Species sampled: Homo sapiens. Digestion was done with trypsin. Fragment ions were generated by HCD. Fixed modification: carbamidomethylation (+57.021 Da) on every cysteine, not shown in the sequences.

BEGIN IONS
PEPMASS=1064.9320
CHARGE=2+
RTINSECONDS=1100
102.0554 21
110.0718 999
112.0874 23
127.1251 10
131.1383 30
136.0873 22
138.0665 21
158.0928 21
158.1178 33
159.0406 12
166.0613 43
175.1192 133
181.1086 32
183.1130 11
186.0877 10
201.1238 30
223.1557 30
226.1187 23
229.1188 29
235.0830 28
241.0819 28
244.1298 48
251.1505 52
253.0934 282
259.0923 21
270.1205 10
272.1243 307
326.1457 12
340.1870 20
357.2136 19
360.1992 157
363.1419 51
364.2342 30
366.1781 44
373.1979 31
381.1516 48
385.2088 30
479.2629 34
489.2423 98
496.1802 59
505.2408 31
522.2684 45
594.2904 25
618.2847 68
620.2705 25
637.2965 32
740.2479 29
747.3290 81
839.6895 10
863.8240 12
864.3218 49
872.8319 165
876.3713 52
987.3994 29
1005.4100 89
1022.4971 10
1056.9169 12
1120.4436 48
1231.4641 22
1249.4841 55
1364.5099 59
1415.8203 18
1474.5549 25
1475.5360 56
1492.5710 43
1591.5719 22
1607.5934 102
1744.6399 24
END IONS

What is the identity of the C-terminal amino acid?
Arginine, written R.

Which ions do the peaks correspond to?
175.12 y1 +R | 360.20 y3 +GQ | 489.24 y4 +E | 618.28 y5 +E | 747.33 y6 +E | 876.37 y7 +E | 1005.41 y8 +E | 1120.44 y9 +D | 1249.48 y10 +E | 1364.51 y11 +D | 1492.57 y12 +Q | 1607.59 y13 +D | 872.83 y14^2 +H | 159.04 b1 +(carb)-D | 272.12 b2 +L | 385.21 b3 +I | 522.27 b4 +H | 637.30 b5 +D | 158.09 y1-17 | 987.40 y8-18 | 1231.46 y10-18 | 1474.55 y12-18 | 1475.54 y12-17 | 863.82 y14-18^2 | 864.32 y14-17^2 | 244.13 a2 | 357.21 a3 | 186.09 internal GQ | 223.16 internal IH-28 | 241.08 internal EE-18 | 251.15 internal IH | 253.09 internal HD | 259.09 internal EE | 364.23 internal LIH | 366.18 internal IHD | 381.15 internal HDQ | 479.26 internal LIHD | 496.18 internal HDQD | 102.06 imm E | 110.07 imm H | 112.09 imm R-17

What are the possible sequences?
- (carb)-DLIHDQDEDEEEEEGQR [99%]

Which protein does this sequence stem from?
NSFL1 cofactor p47 (NSFL1C, Q9UNZ2), residues 77 to 93.

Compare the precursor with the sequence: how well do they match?
Compared with the calculated m/z (1064.9305), the error amounts to +1.4 ppm.

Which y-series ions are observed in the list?
y1, y3, y4, y5, y6, y7, y8, y9, y10, y11, y12, y13 and y14.